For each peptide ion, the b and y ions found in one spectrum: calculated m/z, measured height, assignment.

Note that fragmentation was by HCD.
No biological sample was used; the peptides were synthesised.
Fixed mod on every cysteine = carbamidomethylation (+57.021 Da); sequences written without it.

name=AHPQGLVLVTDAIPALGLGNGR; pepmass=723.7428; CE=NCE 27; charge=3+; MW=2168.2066
No.  m/z  интенсивность  отнесение
1  209.103  32  b2
2  232.140  5  y2
3  346.183  13  y3
4  352.198  11  b7++
5  403.205  56  y4
6  408.740  77  b8++
7  427.746  437  y9++
8  458.274  183  b9++
9  484.288  22  y10++
10  508.798  50  b10++
11  516.289  31  y5
12  566.311  226  b11++
13  573.310  150  y6
14  601.830  238  b12++
15  604.320  16  b6
16  658.372  27  b13++
17  686.394  70  y7
18  703.389  77  b7
19  706.898  10  b14++
20  757.432  34  y8
21  816.473  125  b8
22  827.470  7  b17++
23  854.484  1000  y9
24  915.541  88  b9
25  967.568  37  y10
26  1016.589  9  b10
27  1038.605  14  y11
28  1131.616  29  b11
29  1153.632  16  y12
30  1202.653  183  b12
31  1254.680  12  y13
32  1315.737  127  b13
//

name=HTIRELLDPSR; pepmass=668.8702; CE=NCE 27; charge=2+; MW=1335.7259
No.  m/z  интенсивность  отнесение
1  175.119  58  y1
2  239.114  8  b2
3  359.204  774  y3
4  508.299  9  b4
5  538.298  9  b9++
6  637.342  1000  b5
7  829.441  9  y7
8  863.510  14  b7
9  978.537  643  b8
//

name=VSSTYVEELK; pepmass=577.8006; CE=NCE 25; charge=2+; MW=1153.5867
No.  m/z  интенсивность  отнесение
1  147.113  263  y1
2  187.108  930  b2
3  260.197  102  y2
4  274.140  39  b3
5  375.187  52  b4
6  389.239  63  y3
7  390.711  75  y6++
8  441.234  39  y7++
9  484.750  130  y8++
10  518.282  213  y4
11  528.266  169  y9++
12  538.251  76  b5
13  617.350  465  y5
14  637.319  60  b6
15  780.414  575  y6
16  881.461  306  y7
17  968.494  1000  y8
18  1055.526  667  y9
//

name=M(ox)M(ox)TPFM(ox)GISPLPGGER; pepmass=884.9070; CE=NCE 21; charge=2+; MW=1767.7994
No.  m/z  интенсивность  отнесение
1  175.119  80  y1
2  295.078  346  b2
3  304.162  15  y2
4  361.183  21  y3
5  396.126  352  b3
6  418.204  52  y4
7  515.257  1000  y5
8  628.341  17  y6
9  640.247  51  b5
10  687.348  228  y13++
11  725.394  440  y7
12  737.872  194  y14++
13  787.282  100  b6
14  812.426  643  y8
15  925.510  35  y9
16  957.388  348  b8
17  982.532  208  y10
18  1044.420  195  b9
19  1129.567  83  y11
20  1254.557  429  b11
21  1276.635  18  y12
22  1351.609  20  b12
23  1373.688  541  y13
24  1408.631  15  b13
25  1474.736  144  y14
26  1594.695  35  b15
//

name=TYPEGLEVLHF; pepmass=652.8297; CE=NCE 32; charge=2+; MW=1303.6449
No.  m/z  интенсивность  отнесение
1  166.086  1000  y1
2  265.118  135  b2
3  303.145  458  y2
4  416.229  156  y3
5  520.774  906  y9++
6  644.340  150  y5
7  814.446  426  y7
8  943.488  230  y8
9  1040.541  644  y9
//

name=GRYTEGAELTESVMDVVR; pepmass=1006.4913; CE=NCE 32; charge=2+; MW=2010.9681
No.  m/z  интенсивность  отнесение
1  175.119  621  y1
2  373.256  1000  y3
3  607.283  305  b5
4  619.323  81  y5
5  805.424  341  y7
6  864.385  251  b8
7  934.466  118  y8
8  977.469  144  b9
9  1035.514  336  y9
10  1078.516  100  b10
11  1148.598  389  y10
12  1207.559  252  b11
13  1277.641  282  y11
14  1348.678  142  y12
15  1405.699  562  y13
16  1534.742  157  y14
17  1635.789  131  y15
18  1639.727  971  b15
19  1798.853  163  y16
20  1837.864  158  b17
//

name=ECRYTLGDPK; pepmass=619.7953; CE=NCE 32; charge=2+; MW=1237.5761
No.  m/z  интенсивность  отнесение
1  147.113  103  y1
2  244.166  885  y2
3  416.214  5  y4
4  446.182  10  b3
5  529.298  6  y5
6  555.274  17  y9++
7  710.293  8  b5
8  793.409  7  y7
9  823.377  8  b6
10  880.398  21  b7
11  995.425  1000  b8
//

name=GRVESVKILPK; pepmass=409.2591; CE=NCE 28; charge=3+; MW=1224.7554
No.  m/z  интенсивность  отнесение
1  147.113  396  y1
2  235.670  38  y4++
3  244.166  1000  y2
4  265.140  39  b5++
5  299.718  169  y5++
6  313.198  49  b3
7  349.252  34  y6++
8  357.250  262  y3
9  378.722  61  b7++
10  392.768  90  y7++
11  435.264  917  b8++
12  442.241  287  b4
13  470.334  376  y4
14  491.806  737  b9++
15  506.824  63  y9++
16  529.273  700  b5
17  540.332  131  b10++
18  598.429  341  y5
19  628.341  975  b6
20  697.497  38  y6
21  756.436  515  b7
22  869.520  197  b8
23  982.604  100  b9
//